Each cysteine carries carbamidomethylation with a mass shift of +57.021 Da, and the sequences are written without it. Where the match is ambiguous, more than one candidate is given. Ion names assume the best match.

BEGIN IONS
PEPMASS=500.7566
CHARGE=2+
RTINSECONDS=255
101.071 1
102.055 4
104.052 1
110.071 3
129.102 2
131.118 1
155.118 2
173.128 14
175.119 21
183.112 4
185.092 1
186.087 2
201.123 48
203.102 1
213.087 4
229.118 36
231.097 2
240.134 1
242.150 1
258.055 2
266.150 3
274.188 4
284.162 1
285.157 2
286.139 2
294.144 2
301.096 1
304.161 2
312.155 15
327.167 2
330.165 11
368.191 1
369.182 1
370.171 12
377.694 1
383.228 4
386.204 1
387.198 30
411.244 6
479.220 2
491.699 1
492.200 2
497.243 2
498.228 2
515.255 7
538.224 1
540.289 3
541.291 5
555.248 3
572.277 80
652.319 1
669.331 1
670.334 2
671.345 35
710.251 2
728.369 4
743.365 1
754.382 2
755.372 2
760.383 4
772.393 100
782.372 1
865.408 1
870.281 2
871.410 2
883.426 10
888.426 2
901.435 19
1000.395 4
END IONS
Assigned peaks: 175.119 y1+; 387.198 y3+; 515.255 y4+; 572.277 y5+; 671.345 y6+; 772.393 y7+; 901.435 y8+; 229.118 b2+; 330.165 b3+; 370.171 y3-NH3+; 497.243 y4-H2O+; 498.228 y4-NH3+; 555.248 y5-NH3+; 327.167 y6-H2O++; 754.382 y7-H2O+; 755.372 y7-NH3+; 377.694 y7-H2O++; 883.426 y8-H2O+; 312.155 b3-H2O+; 201.123 a2+; 185.092 PD-CO internal; 186.087 GQ internal; 203.102 ET-CO internal; 213.087 PD internal; 231.097 ET internal; 285.157 VGQ internal; 386.204 TVGQ internal; 101.071 imm. Q; 102.055 imm. E
Interpretation: VETVGQPDR [very high, 99%]
Modifications: none
Precursor mass error: +0.1 ppm
Backbone bonds with an ion: 7 of 8
Residues the ladder does not order: P7-D8

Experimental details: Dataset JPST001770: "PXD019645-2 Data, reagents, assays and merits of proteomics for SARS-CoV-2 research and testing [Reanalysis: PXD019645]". Peptides were generated by digestion with trypsin. For these measurements the instrument was Orbitrap Fusion Lumos.